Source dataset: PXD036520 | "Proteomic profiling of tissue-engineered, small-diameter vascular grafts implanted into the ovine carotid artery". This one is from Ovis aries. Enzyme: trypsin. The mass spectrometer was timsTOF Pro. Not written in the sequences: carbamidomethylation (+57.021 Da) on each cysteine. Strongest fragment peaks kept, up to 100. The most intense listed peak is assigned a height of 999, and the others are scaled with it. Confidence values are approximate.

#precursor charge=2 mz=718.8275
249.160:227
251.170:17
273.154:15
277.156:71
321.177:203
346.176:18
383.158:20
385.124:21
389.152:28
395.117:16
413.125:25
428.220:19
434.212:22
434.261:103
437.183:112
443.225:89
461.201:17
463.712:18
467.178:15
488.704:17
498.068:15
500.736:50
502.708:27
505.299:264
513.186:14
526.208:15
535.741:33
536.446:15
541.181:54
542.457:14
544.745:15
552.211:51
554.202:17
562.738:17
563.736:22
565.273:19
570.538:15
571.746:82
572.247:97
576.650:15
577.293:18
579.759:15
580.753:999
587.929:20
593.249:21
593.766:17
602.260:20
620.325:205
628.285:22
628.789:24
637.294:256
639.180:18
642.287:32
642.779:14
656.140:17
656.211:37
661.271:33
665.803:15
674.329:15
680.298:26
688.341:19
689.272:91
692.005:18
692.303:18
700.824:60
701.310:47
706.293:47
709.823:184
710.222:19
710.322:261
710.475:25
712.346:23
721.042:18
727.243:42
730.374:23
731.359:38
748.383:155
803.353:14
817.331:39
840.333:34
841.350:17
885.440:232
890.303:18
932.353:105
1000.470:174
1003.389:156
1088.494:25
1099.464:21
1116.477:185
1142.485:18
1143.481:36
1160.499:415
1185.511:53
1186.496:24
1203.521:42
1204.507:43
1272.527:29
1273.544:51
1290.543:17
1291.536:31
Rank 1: YICDHQDALSSK
Confidence: confident, 99%
Modifications: only the fixed ones | Chemical formula: C60H93N17O22S | Monoisotopic mass: 1435.6402 Da | Precursor mass error: +0.2 ppm | Share of listed intensity explained: 81% | Bonds covered: 11 of 11 | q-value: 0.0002 | Measured neutral mass: 1435.640 Da | Order taken from the database: none
Identified fragments:
- 249.160: a2
- 277.156: b2
- 321.177: y3
- 389.152: int(ICD)
- 413.125: int(CDH)
- 434.261: y4
- 437.183: b3
- 443.225: y8^2+
- 500.736: y9^2+
- 505.299: y5
- 526.208: int(ICDH)
- 541.181: int(CDHQ)
- 552.211: b4
- 571.746: y10-H2O^2+
- 572.247: y10-NH3^2+
- 580.753: y10^2+
- 593.249: b10-H2O^2+
- 602.260: b10^2+
- 620.325: y6
- 628.285: y11-H2O^2+
- 628.789: y11-NH3^2+
- 637.294: y11^2+
- 661.271: a5
- 689.272: b5
- 709.823: p-H2O^2+
- 710.322: p-NH3^2+
- 730.374: y7-H2O
- 731.359: y7-NH3
- 748.383: y7
- 817.331: b6
- 885.440: y8
- 932.353: b7
- 1000.470: y9
- 1003.389: b8
- 1099.464: b9-NH3
- 1116.477: b9
- 1142.485: y10-H2O
- 1143.481: y10-NH3
- 1160.499: y10
- 1185.511: b10-H2O
- 1186.496: b10-NH3
- 1203.521: b10
- 1272.527: b11-H2O
- 1290.543: b11